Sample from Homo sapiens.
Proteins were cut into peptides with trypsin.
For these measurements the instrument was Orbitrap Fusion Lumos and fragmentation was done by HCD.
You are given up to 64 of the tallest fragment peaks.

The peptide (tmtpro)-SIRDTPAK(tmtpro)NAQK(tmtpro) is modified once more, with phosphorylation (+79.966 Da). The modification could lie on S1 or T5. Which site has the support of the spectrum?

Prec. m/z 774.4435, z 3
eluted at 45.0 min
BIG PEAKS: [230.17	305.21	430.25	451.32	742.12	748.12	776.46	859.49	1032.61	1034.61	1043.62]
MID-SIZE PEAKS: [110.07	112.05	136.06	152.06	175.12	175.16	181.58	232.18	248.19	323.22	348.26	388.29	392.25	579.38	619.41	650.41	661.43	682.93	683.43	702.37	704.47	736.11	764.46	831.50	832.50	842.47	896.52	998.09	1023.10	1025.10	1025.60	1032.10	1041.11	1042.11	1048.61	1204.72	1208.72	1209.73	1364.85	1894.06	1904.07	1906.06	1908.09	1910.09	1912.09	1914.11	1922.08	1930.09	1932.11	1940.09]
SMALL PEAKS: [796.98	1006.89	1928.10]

b1 at 392.25, b3 at 661.43 and b4 at 776.46 can be explained by T5 but not by S1. The modified site is T5, giving (tmtpro)-SIRDT(ph)PAK(tmtpro)NAQK(tmtpro).

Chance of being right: 99%
Assigned peaks: tag ion = 305.21; b1 = 392.25; b5-98^2+ = 430.25; y1 = 451.32; y2 = 579.38; y3 = 650.41; b3 = 661.43; y7^2+ = 682.93; y7^2+ iso1 = 683.43; y4 = 764.46; b4 = 776.46; b5-98 = 859.49; y7 = 1364.85